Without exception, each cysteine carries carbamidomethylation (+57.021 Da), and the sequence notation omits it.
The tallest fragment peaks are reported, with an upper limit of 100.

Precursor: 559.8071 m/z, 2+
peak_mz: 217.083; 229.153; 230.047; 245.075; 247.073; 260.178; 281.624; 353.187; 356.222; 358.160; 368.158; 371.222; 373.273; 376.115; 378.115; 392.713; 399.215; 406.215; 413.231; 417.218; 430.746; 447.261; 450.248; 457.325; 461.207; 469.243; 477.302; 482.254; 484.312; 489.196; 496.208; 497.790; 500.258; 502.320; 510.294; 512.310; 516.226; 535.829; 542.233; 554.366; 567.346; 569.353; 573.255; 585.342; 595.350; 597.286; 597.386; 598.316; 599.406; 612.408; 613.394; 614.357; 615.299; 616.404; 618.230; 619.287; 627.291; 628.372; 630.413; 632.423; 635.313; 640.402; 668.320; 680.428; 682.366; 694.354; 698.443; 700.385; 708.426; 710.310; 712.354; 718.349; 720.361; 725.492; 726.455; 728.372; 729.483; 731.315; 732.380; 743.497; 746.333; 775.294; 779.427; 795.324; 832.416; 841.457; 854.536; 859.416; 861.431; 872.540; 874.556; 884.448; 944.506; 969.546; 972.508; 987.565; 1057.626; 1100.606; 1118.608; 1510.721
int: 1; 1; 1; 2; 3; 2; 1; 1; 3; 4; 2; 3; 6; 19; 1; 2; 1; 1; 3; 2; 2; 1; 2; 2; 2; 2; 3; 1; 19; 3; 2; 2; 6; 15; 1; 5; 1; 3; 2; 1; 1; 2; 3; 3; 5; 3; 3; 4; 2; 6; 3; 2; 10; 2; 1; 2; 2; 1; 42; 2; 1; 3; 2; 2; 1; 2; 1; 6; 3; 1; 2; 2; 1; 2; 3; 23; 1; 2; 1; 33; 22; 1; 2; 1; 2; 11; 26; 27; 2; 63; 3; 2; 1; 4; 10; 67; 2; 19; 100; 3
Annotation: y4 = 502.320; y5 +K = 630.413; y6 +I = 743.497; y7 +E = 872.540; y8 +D = 987.565; b2 +MD = 247.073; b3 +E = 376.115; b4 +I = 489.196; b6 +KE = 746.333; b7 +L = 859.416; b8 +I = 972.508; y4-H2O = 484.312; y5-H2O = 612.408; y6-H2O = 725.492; y7-H2O = 854.536; y8-H2O = 969.546; a8 = 944.506; parent = 1118.608; int DE = 245.075; int DEI = 358.160
Possible peptides:
1) MDEIKELIK - 0.99
Monoisotopic mass: 1117.6053 Da | Backbone bonds with an ion: 8 of 8 | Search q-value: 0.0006 | Measured neutral mass: 1117.600 Da | Cleavage: one end was not made by the enzyme

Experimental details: Enzyme used for proteolysis: trypsin. Measured on timsTOF Pro.